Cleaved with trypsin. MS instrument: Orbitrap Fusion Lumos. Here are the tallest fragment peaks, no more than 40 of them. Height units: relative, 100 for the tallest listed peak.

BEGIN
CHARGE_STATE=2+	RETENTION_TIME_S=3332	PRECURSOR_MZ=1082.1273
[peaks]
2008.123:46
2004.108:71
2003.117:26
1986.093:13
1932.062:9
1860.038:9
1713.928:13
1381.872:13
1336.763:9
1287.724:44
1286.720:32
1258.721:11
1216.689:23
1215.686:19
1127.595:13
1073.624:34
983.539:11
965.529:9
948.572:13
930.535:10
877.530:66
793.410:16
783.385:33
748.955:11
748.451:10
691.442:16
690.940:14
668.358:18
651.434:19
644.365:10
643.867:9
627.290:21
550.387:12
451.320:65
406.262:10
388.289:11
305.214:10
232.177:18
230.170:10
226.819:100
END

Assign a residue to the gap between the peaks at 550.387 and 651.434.
The gap equals 101.047 and corresponds to threonine (T), which has a residue mass of 101.048.

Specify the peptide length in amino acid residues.
11 residues.

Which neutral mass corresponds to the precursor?
Applying (m/z − 1.00728) × 2 yields 2162.240 Da.

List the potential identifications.
1. (tmtpro)-TFDDK(tmtpro)APETVK(tmtpro) (99%)

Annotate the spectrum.
intact tag: 305.21
b1: 406.26
y1: 451.32
y2: 550.39
b6^2+: 643.87
b6^2+ iso1: 644.37
y3: 651.43
b3: 668.36
y7^2+: 690.94
y7^2+ iso1: 691.44
y8^2+: 748.45
y8^2+ iso1: 748.96
b4: 783.39
y5: 877.53
y6: 948.57
precursor-NH3^2+: 1073.62
b5: 1215.69
b5 iso1: 1216.69
a6: 1258.72
b6: 1286.72
b6 iso1: 1287.72

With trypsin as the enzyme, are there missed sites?
1 missed: after K5.